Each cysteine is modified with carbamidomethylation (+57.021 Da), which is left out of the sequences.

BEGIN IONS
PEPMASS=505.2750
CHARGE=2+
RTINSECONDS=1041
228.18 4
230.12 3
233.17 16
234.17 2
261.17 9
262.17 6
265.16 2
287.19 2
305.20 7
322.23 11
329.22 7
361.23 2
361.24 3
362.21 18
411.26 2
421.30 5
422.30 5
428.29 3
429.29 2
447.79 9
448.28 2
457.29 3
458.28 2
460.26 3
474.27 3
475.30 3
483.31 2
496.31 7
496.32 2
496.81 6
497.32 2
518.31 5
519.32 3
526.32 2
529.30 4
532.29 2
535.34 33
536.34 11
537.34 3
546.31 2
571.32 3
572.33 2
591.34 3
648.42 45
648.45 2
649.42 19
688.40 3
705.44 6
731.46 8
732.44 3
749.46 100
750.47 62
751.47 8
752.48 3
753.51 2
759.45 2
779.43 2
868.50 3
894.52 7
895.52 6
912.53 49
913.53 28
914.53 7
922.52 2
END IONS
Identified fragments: y2 +FR at 322.23 | y3 +V at 421.30 | y4 +N at 535.34 | y5 +I at 648.42 | y6 +T at 749.46 | y7 +Y at 912.53 | b2 +PY at 261.17 | b3 +T at 362.21 | b4 +I at 475.30 | b6 +NV at 688.40 | y2-NH3 at 305.20 | y4-NH3 at 518.31 | y6-H2O at 731.46 | y7-H2O at 894.52 | y7-H2O++ at 447.79 | b4-H2O at 457.29 | b5-H2O at 571.32 | a2 at 233.17 | p-H2O++ at 496.31 | y4 isotope at 536.34 | y6 isotope at 750.47 | y7 isotope at 913.53
Call: PYTINVFR
Conf.: 99%
Runners-up: none
Calculated monoisotopic mass: 1008.5393 Da
Precursor error: -3.8 ppm
Explained intensity: 75%
Backbone bonds with an ion: 6 of 7
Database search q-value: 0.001
Source protein: Endoplasmic reticulum transmembrane helix translocase (SPF1, P39986)
Location: 253-260

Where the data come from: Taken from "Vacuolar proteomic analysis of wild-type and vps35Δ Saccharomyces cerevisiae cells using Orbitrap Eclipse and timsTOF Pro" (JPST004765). Sample: Saccharomyces cerevisiae. Conditions of this sample: strain: BY4741; material: isolated vacuoles; genotype: vps35 deletion; time: stationary phase. Protein cleavage by trypsin. Fragment m/z values are accurate only to about 0.5.